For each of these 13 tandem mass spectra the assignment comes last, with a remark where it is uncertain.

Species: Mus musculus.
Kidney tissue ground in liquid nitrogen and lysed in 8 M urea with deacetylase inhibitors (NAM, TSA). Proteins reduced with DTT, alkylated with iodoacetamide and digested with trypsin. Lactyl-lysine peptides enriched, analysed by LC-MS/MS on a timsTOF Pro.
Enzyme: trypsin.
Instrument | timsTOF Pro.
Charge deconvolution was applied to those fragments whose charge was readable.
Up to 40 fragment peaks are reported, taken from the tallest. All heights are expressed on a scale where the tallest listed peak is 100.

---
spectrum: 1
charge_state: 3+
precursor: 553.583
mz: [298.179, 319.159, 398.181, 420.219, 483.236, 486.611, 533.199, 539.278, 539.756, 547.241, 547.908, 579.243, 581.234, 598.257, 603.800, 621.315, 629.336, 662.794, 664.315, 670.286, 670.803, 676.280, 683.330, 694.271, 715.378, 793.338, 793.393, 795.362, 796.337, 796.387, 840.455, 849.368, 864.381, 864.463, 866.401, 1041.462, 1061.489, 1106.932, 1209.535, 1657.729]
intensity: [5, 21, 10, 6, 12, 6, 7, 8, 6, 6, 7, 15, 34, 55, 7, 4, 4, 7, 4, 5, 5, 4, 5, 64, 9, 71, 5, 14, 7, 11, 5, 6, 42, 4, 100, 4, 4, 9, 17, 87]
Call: no confident match

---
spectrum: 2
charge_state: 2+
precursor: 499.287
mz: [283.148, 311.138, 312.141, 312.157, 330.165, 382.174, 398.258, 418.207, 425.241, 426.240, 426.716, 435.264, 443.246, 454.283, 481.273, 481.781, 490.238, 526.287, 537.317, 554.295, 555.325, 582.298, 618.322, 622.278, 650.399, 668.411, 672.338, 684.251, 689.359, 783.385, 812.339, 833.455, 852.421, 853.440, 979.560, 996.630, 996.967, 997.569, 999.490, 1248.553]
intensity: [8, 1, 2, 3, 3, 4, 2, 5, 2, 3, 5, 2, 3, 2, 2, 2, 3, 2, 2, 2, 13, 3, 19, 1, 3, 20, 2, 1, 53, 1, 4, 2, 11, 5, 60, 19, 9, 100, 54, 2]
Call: EK[+72.0211]LTGLHK (outside chance, 30%)
Assigned peaks: 312.157 = b2-H2O, 330.165 = b2, 425.241 = b3-H2O, 426.240 = b7++, 443.246 = b3, 454.283 = y4, 526.287 = b4-H2O, 537.317 = y5-H2O, 555.325 = y5, 650.399 = y6-H2O, 668.411 = y6, 833.455 = b7-H2O, 997.569 = parent

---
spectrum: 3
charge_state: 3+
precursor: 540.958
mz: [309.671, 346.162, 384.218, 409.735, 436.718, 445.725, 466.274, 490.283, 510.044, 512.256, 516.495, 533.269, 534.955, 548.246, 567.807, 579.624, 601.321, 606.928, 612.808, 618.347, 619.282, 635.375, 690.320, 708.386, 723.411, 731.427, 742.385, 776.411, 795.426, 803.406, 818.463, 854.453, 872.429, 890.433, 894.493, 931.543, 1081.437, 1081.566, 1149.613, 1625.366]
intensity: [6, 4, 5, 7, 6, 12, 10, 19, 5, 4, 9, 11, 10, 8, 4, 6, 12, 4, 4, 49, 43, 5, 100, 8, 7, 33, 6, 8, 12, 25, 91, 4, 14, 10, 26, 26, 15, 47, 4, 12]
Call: RFDEAALSIQK[+86.0368]EK (favoured, 80%); or RFDEAALSIQKEK[+86.0368] (outside chance, 5%)
Localization is not certain.
Assigned peaks, assuming the first: 309.671 = y4++, 409.735 = y6++, 436.718 = b8-H2O++, 445.725 = b8++, 466.274 = y7++, 490.283 = y3, 534.955 = parent-H2O+++, 548.246 = b4, 601.321 = y4-NH3, 618.347 = y4, 619.282 = b5, 690.320 = b6, 731.427 = y5, 803.406 = b7, 818.463 = y6, 872.429 = b8-H2O, 890.433 = b8, 931.543 = y7

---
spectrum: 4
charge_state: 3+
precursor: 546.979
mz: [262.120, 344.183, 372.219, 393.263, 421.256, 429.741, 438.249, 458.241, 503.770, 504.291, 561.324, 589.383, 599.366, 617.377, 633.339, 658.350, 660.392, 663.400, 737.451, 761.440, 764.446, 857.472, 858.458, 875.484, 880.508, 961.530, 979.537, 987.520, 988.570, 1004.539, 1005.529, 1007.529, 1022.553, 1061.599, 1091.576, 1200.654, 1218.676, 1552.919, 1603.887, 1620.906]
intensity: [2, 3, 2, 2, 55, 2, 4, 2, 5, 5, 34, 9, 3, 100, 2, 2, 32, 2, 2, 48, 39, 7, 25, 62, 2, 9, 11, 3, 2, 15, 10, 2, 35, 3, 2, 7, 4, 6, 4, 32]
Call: HLGLPVFNTVK[+86.0368]EAK (uncertain, 40%)
Assigned peaks: 262.120 = int(FN), 344.183 = int(K[+86.0368]E), 372.219 = y6-H2O++, 393.263 = a4, 421.256 = b4, 438.249 = y7++, 458.241 = int(PVFN), 561.324 = y4, 589.383 = a6, 599.366 = b6-H2O, 617.377 = b6, 660.392 = y5, 761.440 = y6, 764.446 = b7, 857.472 = y7-H2O, 858.458 = y7-NH3, 875.484 = y7, 961.530 = b9-H2O, 979.537 = b9, 1004.539 = y8-H2O, 1005.529 = y8-NH3, 1022.553 = y8, 1200.654 = y10-H2O, 1218.676 = y10

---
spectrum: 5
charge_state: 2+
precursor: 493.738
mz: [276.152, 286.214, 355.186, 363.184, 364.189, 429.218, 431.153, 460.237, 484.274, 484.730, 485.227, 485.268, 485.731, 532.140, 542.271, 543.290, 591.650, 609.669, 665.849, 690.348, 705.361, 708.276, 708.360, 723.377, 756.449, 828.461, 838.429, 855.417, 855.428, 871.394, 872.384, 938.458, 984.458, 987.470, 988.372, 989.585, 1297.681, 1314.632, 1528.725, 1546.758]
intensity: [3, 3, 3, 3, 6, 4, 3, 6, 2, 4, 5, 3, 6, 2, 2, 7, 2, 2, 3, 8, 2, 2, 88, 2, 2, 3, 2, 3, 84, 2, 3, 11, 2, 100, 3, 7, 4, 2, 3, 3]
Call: MFK[+86.0368]MSEK (favoured, 80%); or MFKMSEK[+86.0368] (outside chance, 10%)
Localization is not certain.
Assigned peaks, assuming the first: 276.152 = y2, 363.184 = y3, 484.730 = parent-H2O++, 485.227 = parent-NH3++, 485.731 = parent-NH3++ 13C, 690.348 = y5-H2O, 708.360 = y5, 855.428 = y6

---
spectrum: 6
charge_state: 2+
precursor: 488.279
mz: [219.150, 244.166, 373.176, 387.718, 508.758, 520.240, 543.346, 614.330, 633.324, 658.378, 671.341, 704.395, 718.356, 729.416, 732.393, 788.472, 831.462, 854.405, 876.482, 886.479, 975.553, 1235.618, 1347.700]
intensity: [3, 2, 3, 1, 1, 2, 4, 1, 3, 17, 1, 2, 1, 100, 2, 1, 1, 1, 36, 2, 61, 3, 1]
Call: VFADK[+58.0055]LPK (favoured, 75%)
Assigned peaks: 219.150 = a2, 244.166 = y2, 520.240 = int(FADK[+58.0055]), 543.346 = y4, 658.378 = y5, 704.395 = a6, 729.416 = y6, 732.393 = b6, 876.482 = y7, 975.553 = parent

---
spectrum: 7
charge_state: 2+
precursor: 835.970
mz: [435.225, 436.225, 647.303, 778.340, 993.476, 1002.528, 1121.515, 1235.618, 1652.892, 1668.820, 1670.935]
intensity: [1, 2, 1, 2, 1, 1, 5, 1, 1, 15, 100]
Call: K[+86.0368]LKDVLLQVEDER (outside chance, 35%)
Assigned peaks: 647.303 = y5, 1670.935 = parent

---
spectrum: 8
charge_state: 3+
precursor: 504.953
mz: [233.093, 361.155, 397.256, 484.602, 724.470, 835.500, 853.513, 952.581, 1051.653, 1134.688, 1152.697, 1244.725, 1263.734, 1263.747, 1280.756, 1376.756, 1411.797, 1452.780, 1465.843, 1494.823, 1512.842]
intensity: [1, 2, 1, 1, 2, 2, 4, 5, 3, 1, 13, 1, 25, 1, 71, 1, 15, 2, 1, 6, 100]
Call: TMQTVVEK[+86.0368]LLHK (probable, 90%)
Elemental formula: C67H117N17O20S; Matched intensity: 94%; Termini: one end was not made by the enzyme; Stretches of unproven order: K8-L9, L10-K12
Assigned peaks: 233.093 = b2, 361.155 = b3, 397.256 = y3, 724.470 = y5, 835.500 = y6-H2O, 853.513 = y6, 952.581 = y7, 1051.653 = y8, 1134.688 = y9-H2O, 1152.697 = y9, 1263.734 = y10-NH3, 1280.756 = y10, 1411.797 = y11, 1512.842 = parent

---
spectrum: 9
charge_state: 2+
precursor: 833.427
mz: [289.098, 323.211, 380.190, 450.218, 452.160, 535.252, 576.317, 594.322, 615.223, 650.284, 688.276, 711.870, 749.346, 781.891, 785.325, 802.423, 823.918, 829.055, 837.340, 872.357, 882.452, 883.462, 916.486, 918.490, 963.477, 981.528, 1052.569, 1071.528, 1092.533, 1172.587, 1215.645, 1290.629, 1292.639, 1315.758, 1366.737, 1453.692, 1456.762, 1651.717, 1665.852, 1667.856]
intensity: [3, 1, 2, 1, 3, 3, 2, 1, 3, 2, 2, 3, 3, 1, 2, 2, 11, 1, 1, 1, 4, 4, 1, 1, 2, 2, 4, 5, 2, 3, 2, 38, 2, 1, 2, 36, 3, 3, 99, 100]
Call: EIHLTPSTDFYKK[+86.0368] selected as M+1 (outside chance, 30%)
Assigned peaks: 380.190 = b3, 576.317 = b5-H2O, 594.322 = b5, 711.870 = y11++, 823.918 = parent-H2O++, 1071.528 = y8, 1172.587 = y9

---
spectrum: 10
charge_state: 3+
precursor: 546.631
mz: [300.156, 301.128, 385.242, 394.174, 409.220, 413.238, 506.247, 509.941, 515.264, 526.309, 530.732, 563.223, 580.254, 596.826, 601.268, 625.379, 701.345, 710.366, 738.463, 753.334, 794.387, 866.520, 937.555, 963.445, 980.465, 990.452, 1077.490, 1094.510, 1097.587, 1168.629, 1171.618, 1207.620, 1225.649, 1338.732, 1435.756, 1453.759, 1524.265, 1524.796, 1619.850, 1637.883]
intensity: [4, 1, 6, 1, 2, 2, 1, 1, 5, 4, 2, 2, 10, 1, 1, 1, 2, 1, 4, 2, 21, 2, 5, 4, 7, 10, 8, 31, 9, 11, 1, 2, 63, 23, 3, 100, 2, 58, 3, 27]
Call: LADIGAC[+57.0215]AQIVHK[+86.0368]R (probable, 90%)
Elemental formula: C70H120N22O21S; Matched intensity: 73%; Stretches of unproven order: H12-R14
Assigned peaks: 300.156 = b3, 385.242 = a4, 413.238 = b4, 526.309 = y3, 625.379 = y4, 738.463 = y5, 866.520 = y6, 937.555 = y7, 1097.587 = y8, 1168.629 = y9, 1225.649 = y10, 1338.732 = y11, 1435.756 = y12-H2O, 1453.759 = y12, 1524.796 = y13, 1637.883 = parent

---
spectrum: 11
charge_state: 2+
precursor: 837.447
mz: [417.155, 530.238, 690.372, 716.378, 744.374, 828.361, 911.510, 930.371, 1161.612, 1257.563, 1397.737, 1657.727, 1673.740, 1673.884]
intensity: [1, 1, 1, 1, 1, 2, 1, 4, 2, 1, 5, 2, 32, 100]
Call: LYHVSDSEGK[+72.0211]LVVR (outside chance, 35%)
Assigned peaks: 690.372 = y12-H2O++, 1161.612 = y10, 1397.737 = y12, 1673.884 = parent

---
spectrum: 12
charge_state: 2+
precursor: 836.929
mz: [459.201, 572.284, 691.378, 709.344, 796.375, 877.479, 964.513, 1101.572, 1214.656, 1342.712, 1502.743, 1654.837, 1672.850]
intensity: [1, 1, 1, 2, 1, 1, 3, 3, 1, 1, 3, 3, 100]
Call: GLC[+57.0215]GAIHSSVAK[+86.0368]QMK (probable, 85%)
Elemental formula: C70H121N21O22S2; Matched intensity: 98%; Stretches of unproven order: G1-L2, G4-A5, S9-V10, A11-K15
Assigned peaks: 459.201 = b5, 572.284 = b6, 691.378 = y5, 709.344 = b7, 796.375 = b8, 877.479 = y7, 964.513 = y8, 1101.572 = y9, 1214.656 = y10, 1342.712 = y12, 1502.743 = y13, 1672.850 = parent

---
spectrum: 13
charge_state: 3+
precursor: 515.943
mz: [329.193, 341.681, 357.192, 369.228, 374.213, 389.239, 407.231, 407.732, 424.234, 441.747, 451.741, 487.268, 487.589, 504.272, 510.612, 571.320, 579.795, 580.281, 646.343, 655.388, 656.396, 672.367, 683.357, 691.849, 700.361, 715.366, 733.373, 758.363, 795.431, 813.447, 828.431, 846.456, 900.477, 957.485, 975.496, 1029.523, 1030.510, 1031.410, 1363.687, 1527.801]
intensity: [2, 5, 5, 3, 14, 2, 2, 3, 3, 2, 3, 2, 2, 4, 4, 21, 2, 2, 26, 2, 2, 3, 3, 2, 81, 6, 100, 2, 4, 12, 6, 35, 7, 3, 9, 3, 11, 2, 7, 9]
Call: RAEK[+86.0368]ELSEQIEK (probable, 90%)
Elemental formula: C65H112N18O25; Matched intensity: 79%; Stretches of unproven order: R1-E3, I10-K12
Assigned peaks: 329.193 = a3, 341.681 = b5-H2O++, 357.192 = b3, 389.239 = y3, 407.231 = b6++, 571.320 = b4, 646.343 = y5, 672.367 = a5, 691.849 = b11-NH3++, 700.361 = b5, 715.366 = y6-H2O, 733.373 = y6, 795.431 = b6-H2O, 813.447 = b6, 846.456 = y7, 900.477 = b7, 957.485 = y8-H2O, 975.496 = y8, 1029.523 = b8